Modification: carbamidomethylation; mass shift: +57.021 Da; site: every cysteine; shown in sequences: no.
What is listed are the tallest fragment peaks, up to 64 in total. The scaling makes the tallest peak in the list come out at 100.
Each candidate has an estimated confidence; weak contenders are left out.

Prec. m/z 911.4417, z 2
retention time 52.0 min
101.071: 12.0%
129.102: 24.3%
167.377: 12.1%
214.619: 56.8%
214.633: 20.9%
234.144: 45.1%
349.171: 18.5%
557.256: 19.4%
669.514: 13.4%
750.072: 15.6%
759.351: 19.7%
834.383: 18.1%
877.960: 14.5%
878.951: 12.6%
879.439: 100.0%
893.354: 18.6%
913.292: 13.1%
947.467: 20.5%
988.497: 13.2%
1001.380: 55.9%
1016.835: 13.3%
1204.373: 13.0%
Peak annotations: 234.14 [y2], 349.17 [y3], 834.38 [y7], 947.47 [y8], 988.50 [b8], 129.10 [y1-H2O], 879.44 [precursor-CH4SO++], 101.07 [imm Q]
Proposed peptides: {"KM[Oxidation]EEEVLLLEDQN[Deamidated]SK": 0.90}
Formula: C76H128N18O31S; Monoisotopic mass: 1820.8714 Da; Explained intensity: 46%; Bond coverage: 4 of 14; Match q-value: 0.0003; Species: Mus musculus

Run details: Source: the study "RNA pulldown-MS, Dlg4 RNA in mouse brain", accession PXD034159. Species of origin: Mus musculus. Sample conditions: material: brain lysate; extract: RNA pulldown eluate (biotin elution). The proteins were cleaved with trypsin. Mass spectrometer: Q Exactive HF.